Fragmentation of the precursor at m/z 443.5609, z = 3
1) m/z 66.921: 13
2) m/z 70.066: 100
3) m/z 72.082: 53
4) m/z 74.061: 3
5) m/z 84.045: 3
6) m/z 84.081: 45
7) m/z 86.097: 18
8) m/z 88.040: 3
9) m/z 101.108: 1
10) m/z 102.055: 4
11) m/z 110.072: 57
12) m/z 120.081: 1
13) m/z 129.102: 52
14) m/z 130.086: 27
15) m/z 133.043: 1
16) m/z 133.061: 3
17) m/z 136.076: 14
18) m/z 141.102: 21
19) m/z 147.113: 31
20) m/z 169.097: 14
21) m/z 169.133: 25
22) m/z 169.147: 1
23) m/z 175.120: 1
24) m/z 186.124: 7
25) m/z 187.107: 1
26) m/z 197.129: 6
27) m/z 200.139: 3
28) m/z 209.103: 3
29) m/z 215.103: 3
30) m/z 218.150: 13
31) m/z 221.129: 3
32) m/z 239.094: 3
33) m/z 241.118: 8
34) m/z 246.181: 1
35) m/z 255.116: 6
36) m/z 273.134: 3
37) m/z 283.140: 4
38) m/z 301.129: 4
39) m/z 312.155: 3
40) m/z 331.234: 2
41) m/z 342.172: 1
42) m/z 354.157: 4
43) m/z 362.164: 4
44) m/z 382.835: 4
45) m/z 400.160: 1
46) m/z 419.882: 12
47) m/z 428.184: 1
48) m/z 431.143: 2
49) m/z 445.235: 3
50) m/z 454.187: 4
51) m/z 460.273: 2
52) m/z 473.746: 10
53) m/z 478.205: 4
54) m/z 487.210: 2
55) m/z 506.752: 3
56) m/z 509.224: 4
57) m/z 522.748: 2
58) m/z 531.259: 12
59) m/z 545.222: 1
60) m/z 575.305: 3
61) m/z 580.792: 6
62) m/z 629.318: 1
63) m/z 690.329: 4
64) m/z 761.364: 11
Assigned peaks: 70.066 is imm. P; 72.082 is imm. V; 74.061 is y1 2+; 84.045 is imm. E-H2O; 84.081 is imm. K-NH3; 86.097 is imm. L/I; 88.040 is imm. D; 101.108 is imm. K; 102.055 is imm. E; 129.102 is y1-H2O; 130.086 is y1-NH3; 141.102 is a2; 147.113 is y1; 169.097 is b2; 169.133 is internal PV-CO; 186.124 is internal GK; 187.107 is internal VD-CO; 197.129 is internal PV; 200.139 is y2-H2O; 215.103 is internal VD; 218.150 is y2; 312.155 is internal PVD; 331.234 is y3; 419.882 is y12 3+; 431.143 is internal ADDE; 445.235 is y8 2+; 460.273 is y4; 473.746 is y9 2+; 522.748 is y10-NH3 2+; 531.259 is y10 2+; 575.305 is y5; 580.792 is y11 2+; 629.318 is y12 2+; 690.329 is y6; 761.364 is y7
Match: APVDGKADDELAK (99%)
Modified residues: none | Chemical formula: C56H93N15O22 | Calculated mass: 1327.6620 Da | Explained intensity: 76% | Cleavages seen: 12 of 12 | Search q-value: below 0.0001 | Protein: Trigger factor (tig, B8GX17) | Position in protein: 250-262 | Order not shown by the fragments: none

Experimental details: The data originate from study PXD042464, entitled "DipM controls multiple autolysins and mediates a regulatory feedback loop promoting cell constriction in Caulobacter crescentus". Source species: Caulobacter vibrioides. Proteolysis: trypsin. The instrument in this experiment was Q Exactive Plus; ions were fragmented by HCD.